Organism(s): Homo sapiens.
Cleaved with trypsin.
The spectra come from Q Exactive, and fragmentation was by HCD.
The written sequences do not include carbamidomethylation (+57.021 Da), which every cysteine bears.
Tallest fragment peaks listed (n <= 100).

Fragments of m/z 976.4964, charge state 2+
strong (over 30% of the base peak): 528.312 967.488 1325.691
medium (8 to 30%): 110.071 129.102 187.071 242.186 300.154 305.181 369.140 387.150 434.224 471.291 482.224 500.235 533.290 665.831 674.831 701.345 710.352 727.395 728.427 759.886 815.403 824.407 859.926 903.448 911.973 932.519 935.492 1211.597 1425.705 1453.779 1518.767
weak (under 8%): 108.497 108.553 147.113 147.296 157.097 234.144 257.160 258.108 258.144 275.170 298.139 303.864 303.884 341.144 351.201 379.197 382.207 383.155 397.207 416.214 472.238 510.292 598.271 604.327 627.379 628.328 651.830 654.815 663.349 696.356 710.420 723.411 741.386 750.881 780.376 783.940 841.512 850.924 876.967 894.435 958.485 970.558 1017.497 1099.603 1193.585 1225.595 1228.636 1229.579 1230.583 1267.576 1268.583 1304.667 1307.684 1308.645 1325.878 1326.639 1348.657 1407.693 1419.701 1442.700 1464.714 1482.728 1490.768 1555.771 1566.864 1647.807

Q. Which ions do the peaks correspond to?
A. 147.11 (y1) | 234.14 (y2) | 305.18 (y3) | 434.22 (y4) | 533.29 (y5) | 604.33 (y6) | 741.39 (y7) | 1017.50 (y9) | 1229.58 (y11) | 1442.70 (y13) | 1555.77 (y14) | 911.97 (y17^2) | 298.14 (b3) | 397.21 (b4) | 510.29 (b5) | 723.41 (b7) | 935.49 (b9) | 1211.60 (b11) | 1348.66 (b12) | 674.83 (b12^2) | 1419.70 (b13) | 710.35 (b13^2) | 1518.77 (b14) | 759.89 (b14^2) | 1647.81 (b15) | 824.41 (b15^2) | 859.93 (b16^2) | 903.45 (b17^2) | 129.10 (y1-18) | 416.21 (y4-18) | 379.20 (b4-18) | 1193.59 (b11-18) | 665.83 (b12-18^2) | 701.35 (b13-18^2) | 750.88 (b14-18^2) | 815.40 (b15-18^2) | 850.92 (b16-18^2) | 894.44 (b17-18^2) | 1490.77 (a14) | 967.49 (parent-18^2) | 300.15 (int AVE) | 110.07 (immonium H) | 1230.58 (y11 13C)

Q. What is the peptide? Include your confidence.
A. EPAVIGRPDFEHAVEASK, 99%

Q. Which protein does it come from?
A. Nebulette (NEBL, O76041), residues 207 to 224.

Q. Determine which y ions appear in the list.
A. y1, y2, y3, y4, y5, y6, y7, y9, y11, y13, y14 and y17.

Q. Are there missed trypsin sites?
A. None.